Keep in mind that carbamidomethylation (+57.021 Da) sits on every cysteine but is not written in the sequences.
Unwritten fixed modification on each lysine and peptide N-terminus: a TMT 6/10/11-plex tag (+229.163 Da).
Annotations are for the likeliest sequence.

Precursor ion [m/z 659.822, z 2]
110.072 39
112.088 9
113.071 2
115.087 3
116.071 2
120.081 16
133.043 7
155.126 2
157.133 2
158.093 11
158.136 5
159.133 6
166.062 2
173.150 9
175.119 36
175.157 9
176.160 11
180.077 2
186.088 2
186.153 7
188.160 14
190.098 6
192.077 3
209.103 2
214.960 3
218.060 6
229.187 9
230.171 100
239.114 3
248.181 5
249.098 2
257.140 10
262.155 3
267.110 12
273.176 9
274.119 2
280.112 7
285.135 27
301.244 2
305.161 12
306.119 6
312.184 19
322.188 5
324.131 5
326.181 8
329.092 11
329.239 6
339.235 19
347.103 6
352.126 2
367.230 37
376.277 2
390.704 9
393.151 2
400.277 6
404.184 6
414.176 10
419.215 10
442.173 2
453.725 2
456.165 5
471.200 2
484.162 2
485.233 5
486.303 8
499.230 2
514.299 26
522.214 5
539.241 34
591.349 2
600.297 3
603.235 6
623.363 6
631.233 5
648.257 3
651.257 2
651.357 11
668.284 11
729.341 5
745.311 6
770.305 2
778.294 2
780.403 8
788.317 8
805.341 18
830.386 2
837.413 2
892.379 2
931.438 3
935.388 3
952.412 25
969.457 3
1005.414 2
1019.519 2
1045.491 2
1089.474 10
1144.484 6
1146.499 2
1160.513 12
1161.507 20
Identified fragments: y1 +R 175.119; y2 +F 322.188; y4 +GC 539.241; y5 +E 668.284; y6 +H 805.341; y7 +F 952.412; b1 +H 367.230; b2 +F 514.299; b3 +H 651.357; b4 +E 780.403; b4++ 390.704; b5++ +G 419.215; b6++ +C 499.230; y1-NH3 158.093; y2-NH3 305.161; y4-NH3 522.214; y5-NH3 651.257; y6-NH3 788.317; y7-NH3 935.388; a1 339.235; a2 486.303; a3 623.363; internal-GC 218.060; internal-HE-CO 239.114; internal-HE-H2O 249.098; internal-FH-CO 257.140; internal-HE 267.110; internal-FH 285.135; internal-HEG-H2O 306.119; internal-HEG 324.131; internal-EGC-H2O 329.092; internal-EGC 347.103; internal-FHE 414.176; internal-FHEG 471.200; internal-HEGC 484.162; imm H 110.072; imm R-NH3 112.088; imm F 120.081; imm C(cam) 133.043; tag ion 230.171
Top candidate: HFHEGCFR (confidence 99%)
PTMs: only the fixed ones
Molecular formula: C56[13C]4H84N17[15N]O14S
Protein match: Four and a half LIM domains protein 3 (Fhl3, Q9R059)
Residues: 60-67
Species: Mus musculus
Precursor neutral mass: 1317.629 Da
Residues the ladder does not order: none

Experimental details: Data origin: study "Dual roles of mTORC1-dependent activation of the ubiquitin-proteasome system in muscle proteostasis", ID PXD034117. Sample: Mus musculus. Sample conditions: material: skeletal muscle. The proteins had been digested by trypsin. Instrument: Q Exactive HF.